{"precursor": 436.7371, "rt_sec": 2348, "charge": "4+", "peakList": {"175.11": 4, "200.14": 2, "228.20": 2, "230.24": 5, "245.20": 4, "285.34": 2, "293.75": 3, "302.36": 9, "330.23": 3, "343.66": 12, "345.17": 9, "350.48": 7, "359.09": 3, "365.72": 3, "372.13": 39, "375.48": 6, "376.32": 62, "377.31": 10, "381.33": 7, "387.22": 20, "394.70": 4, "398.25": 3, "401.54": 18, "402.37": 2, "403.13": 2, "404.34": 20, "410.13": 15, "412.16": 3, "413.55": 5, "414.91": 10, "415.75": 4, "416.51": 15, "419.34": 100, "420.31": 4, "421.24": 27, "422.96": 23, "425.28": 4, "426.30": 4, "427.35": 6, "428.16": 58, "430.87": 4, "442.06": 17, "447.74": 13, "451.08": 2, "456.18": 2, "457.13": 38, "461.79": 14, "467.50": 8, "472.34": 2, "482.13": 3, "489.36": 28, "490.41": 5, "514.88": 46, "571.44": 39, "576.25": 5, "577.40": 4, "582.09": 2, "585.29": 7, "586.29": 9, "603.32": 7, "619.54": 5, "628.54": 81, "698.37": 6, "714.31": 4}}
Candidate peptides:
1. (tmt)-DHHFDM(ox)INIK(tmt) (98%)
Formula: C72[13C]8H124N18[15N]2O21S; Calculated mass: 1742.9180 Da; Precursor mass error: +0.8 ppm; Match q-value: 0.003; From protein: NADH dehydrogenase [ubiquinone] 1 alpha subcomplex assembly factor 4 (NDUFAF4, Q9P032); Position in protein: 98-107; Protein's organism: Homo sapiens; Neutral mass: 1742.919 Da; Residues whose order the peaks leave open: H3-M6
Peaks accounted for: {"302.36": "y3++", "343.66": "b6+++", "345.17": "b1", "376.32": "y1", "377.31": "y1 13C", "419.34": "b8+++", "457.13": "b9+++", "467.50": "y9+++", "482.13": "b2", "489.36": "y2", "490.41": "y2 13C", "514.88": "b6++", "571.44": "b7++", "586.29": "y3-NH3", "603.32": "y3", "628.54": "b8++"}

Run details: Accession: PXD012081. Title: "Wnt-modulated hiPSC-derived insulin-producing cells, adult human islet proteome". Species sampled: Homo sapiens. Sample conditions: run type: fraction series; material: hiPSC-derived pancreatic endocrine cells and adult pancreatic islets (mixed in TMT pool); extract: basic pH reversed-phase peptide fraction. Enzyme used for proteolysis: trypsin. Mass spectrometer: Orbitrap Fusion. Fragmentation method: CID. Low-resolution MS/MS; allow 0.5 m/z on fragment masses.